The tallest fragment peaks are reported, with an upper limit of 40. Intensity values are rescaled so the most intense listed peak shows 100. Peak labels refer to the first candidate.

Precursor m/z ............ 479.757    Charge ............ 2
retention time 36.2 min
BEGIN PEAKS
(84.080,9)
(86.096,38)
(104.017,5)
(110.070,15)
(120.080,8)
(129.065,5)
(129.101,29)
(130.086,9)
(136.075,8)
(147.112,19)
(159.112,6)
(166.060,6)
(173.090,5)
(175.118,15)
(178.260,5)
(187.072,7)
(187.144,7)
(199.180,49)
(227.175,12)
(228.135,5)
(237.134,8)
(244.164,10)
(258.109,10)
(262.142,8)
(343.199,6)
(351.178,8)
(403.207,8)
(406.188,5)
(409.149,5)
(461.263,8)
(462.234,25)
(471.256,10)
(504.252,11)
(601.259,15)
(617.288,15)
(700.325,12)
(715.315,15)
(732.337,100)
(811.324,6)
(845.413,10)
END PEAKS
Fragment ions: 175.118 = y(1)+ +R | 403.207 = y(3)+ +NN | 504.252 = y(4)+ +T | 732.337 = y(6)+ +NN | 845.413 = y(7)+ +I | 227.175 = b(2)+ +II | 715.315 = y(6)-NH3+ | 199.180 = a(2)+ | 228.135 = internal IN | 86.096 = imm. L/I
Putative peptide: IINNTNNR
Posterior probability: 0.98
Also possible: none found
Elemental formula: C38H67N15O14
Monoisotopic mass: 957.4992 Da
Share of listed intensity explained: 47%
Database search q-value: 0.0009
Observed mass: 957.499 Da

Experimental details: Proteolysis was carried out with trypsin. Fragmentation used: HCD.